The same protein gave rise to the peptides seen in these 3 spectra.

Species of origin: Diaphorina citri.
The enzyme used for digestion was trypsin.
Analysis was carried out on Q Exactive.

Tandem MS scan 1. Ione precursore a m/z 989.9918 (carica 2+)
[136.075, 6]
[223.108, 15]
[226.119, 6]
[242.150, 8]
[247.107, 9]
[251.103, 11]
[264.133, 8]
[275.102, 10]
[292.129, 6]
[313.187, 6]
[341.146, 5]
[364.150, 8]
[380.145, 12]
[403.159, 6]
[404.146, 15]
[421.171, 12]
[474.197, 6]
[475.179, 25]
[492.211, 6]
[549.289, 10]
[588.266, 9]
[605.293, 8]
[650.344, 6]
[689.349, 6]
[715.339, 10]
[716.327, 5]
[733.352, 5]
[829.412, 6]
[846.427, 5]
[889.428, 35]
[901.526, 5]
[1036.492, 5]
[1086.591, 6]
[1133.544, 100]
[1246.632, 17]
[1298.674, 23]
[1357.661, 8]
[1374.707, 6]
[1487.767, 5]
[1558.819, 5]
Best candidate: QYEALQIPFPQDTETAK
Posterior probability: 0.99
Peak annotations: 549.289 (y5), 889.428 (y8), 1036.492 (y9), 1133.544 (y10), 1246.632 (y11), 1374.707 (y12), 1487.767 (y13), 1558.819 (y14), 292.129 (b2), 421.171 (b3), 492.211 (b4), 605.293 (b5), 733.352 (b6), 846.427 (b7), 1357.661 (y12-NH3), 275.102 (b2-NH3), 403.159 (b3-H2O), 404.146 (b3-NH3), 474.197 (b4-H2O), 475.179 (b4-NH3), 588.266 (b5-NH3), 715.339 (b6-H2O), 716.327 (b6-NH3), 829.412 (b7-NH3), 264.133 (a2), 226.119 (internal-PQ), 242.150 (internal-LQ), 313.187 (internal-ALQ), 341.146 (internal-PQD), 364.150 (internal-YEA), 136.075 (imm. Y)

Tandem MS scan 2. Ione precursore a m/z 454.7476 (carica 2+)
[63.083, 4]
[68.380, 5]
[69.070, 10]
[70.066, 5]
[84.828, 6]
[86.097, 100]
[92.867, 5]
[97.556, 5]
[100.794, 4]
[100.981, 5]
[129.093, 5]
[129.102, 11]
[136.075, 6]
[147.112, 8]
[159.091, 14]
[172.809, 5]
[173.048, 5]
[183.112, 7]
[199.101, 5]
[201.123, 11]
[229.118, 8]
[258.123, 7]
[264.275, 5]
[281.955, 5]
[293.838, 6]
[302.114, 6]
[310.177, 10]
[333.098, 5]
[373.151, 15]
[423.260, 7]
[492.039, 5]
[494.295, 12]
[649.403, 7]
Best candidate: IDWALYK
Posterior probability: 0.99
Peak annotations: 147.112 (y1), 310.177 (y2), 423.260 (y3), 494.295 (y4), 229.118 (b2), 129.102 (y1-H2O), 201.123 (a2), 258.123 (internal-WA), 302.114 (internal-DW), 373.151 (internal-DWA), 86.097 (imm. L/I), 136.075 (imm. Y), 159.091 (imm. W)

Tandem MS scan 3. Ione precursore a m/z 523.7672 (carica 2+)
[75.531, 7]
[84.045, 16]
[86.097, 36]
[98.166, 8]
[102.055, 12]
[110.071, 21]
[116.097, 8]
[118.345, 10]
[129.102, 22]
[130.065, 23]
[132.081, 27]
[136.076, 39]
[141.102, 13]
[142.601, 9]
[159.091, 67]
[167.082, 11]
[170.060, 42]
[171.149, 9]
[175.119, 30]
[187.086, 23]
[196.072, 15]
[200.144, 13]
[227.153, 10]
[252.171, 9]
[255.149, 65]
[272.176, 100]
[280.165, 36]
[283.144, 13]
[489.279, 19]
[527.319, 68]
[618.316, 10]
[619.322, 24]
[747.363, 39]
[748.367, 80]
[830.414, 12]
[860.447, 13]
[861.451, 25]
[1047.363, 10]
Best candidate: WIEESQVR
Posterior probability: 0.99
Peak annotations: 175.119 (y1), 489.279 (y4), 618.316 (y5), 747.363 (y6), 860.447 (y7), 272.176 (a2), 84.045 (imm. E-H2O), 86.097 (imm. L/I), 102.055 (imm. E), 159.091 (imm. W)

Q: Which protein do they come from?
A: ATP synthase subunit d, mitochondrial (LOC103510015, Q0PXU6).

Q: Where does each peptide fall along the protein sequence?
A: IDWALYK (52-58), QYEALQIPFPQDTETAK (73-89), WIEESQVR (104-111).

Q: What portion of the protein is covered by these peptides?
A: Coverage by residue: 32 of 181 (18%).